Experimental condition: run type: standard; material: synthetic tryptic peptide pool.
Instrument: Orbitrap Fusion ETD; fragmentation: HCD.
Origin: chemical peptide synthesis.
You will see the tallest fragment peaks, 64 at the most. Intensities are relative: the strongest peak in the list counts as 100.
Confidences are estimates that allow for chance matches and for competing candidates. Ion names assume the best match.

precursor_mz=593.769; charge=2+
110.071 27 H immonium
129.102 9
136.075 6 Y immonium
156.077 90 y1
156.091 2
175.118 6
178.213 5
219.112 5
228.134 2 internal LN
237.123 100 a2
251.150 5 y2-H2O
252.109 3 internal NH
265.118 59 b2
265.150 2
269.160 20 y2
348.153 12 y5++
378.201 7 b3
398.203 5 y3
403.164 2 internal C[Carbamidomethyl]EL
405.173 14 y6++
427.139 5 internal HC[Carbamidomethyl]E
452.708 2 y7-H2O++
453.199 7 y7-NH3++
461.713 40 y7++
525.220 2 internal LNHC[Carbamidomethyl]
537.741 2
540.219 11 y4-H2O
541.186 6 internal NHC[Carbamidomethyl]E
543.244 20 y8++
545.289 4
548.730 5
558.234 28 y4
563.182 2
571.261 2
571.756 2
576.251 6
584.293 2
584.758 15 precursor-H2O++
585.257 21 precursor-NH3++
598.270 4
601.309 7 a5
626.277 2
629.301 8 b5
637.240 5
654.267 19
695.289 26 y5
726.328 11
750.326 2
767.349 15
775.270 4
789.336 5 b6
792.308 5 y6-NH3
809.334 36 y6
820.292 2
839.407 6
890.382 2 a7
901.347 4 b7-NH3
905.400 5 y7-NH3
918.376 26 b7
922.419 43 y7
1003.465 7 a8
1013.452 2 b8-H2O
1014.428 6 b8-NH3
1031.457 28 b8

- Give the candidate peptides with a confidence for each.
  TYLNHC[Carbamidomethyl]ELH
Confidence: 0.99